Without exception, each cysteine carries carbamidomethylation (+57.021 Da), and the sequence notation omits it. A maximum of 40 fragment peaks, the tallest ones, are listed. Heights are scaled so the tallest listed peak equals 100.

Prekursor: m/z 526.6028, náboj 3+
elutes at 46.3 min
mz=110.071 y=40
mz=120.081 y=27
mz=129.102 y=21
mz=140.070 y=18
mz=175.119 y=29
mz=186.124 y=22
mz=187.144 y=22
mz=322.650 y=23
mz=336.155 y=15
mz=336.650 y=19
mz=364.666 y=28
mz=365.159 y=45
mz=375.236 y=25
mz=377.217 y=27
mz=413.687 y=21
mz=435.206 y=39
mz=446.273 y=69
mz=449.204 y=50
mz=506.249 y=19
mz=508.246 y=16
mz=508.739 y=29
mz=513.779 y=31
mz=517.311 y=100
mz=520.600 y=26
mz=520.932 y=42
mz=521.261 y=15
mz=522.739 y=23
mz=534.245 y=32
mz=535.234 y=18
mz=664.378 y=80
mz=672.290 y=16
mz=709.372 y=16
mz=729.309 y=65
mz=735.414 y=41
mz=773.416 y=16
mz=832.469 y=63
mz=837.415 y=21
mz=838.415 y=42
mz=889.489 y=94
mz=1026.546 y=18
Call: QTGQHHGPAFAALSR
Confidence: 99%
PTMs: none
Molecular formula: C68H104N24O20
Calculated monoisotopic mass: 1576.7859 Da
Precursor error: +0.4 ppm
Share of listed intensity explained: 73%
Bonds covered: 9 of 14
From protein: Phenolphthiocerol/phthiocerol polyketide synthase subunit D (ppsD, P9WQE3)
Position in protein: 1064-1078
Species: Mycobacterium tuberculosis
Neutral mass: 1576.787 Da
Stretches of unproven order: Q1-H5, L13-S14
Ion assignments: 517.311 y5 | 889.489 y9 | 664.378 y6 | 446.273 y4 | 729.309 b7-NH3 | 832.469 y8 | 449.204 b9-NH3++ | 365.159 b7-NH3++ | 520.932 prec-NH3+++ | 735.414 y7 | 110.071 Imm-H | 534.245 b5-H2O | 513.779 y10++ | 175.119 y1 | 364.666 b7-H2O++ | 120.081 Imm-F | 520.600 prec-H2O+++ | 375.236 y3 | 522.739 b10-NH3++ | 413.687 b8-NH3++ | 336.650 b6-NH3++ | 1026.546 y10 | 672.290 b6-NH3 | 336.155 b6-H2O++

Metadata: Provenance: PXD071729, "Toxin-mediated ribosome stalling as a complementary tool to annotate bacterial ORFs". Sample source (organism): Mycobacterium tuberculosis H37Rv. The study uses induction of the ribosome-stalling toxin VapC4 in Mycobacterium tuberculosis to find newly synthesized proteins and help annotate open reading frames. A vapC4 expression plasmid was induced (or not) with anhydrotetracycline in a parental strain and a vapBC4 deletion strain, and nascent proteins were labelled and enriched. The peptides result from digestion with trypsin. The instrument was Orbitrap Eclipse.